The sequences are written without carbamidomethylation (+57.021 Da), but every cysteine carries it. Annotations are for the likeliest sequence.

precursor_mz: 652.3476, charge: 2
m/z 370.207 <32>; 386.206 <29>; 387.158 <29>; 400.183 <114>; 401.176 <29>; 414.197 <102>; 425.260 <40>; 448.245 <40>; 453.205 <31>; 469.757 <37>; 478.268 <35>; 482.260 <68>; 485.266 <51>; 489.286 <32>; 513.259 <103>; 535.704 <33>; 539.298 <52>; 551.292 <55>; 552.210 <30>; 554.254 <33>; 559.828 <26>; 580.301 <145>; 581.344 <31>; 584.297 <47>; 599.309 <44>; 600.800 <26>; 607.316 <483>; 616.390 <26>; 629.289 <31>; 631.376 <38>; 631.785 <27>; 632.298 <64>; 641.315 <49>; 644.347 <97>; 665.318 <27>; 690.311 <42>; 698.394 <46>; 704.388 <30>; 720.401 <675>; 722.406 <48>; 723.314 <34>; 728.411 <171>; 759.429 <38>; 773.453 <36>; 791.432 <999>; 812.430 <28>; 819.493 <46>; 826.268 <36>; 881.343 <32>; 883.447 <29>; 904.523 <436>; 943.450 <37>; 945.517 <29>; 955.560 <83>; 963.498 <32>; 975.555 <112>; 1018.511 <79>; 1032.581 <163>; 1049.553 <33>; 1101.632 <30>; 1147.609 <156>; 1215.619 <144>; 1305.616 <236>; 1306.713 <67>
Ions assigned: y3-17 386.206, b5 400.183, a6 485.266, b6 513.259, b7 584.297, y5 607.316, y6 720.401, y7 791.432, b10-18 883.447, y8 904.523, y9 975.555, y10 1032.581, y11 1147.609
Top candidate: GVDGALALGFLDR
Confidence in the match: 99%
Modified residues: none | Chemical formula: C58H94N16O18 | Intensity explained: 56% | Bonds covered: 7 of 12 | From protein: Peptidase S9 prolyl oligopeptidase catalytic domain-containing protein (PDIGIT_LOCUS3999, A0A9W4XMY8) | Residues: 862-874 | Organism: Periconia digitata | Precursor neutral mass: 1302.681 Da

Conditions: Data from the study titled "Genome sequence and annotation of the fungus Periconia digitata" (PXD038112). Species sampled: Periconia digitata. Sample conditions: strain: Y3 (CNCM I-4278); material: mycelium. Protein cleavage by trypsin. The instrument used was timsTOF Pro.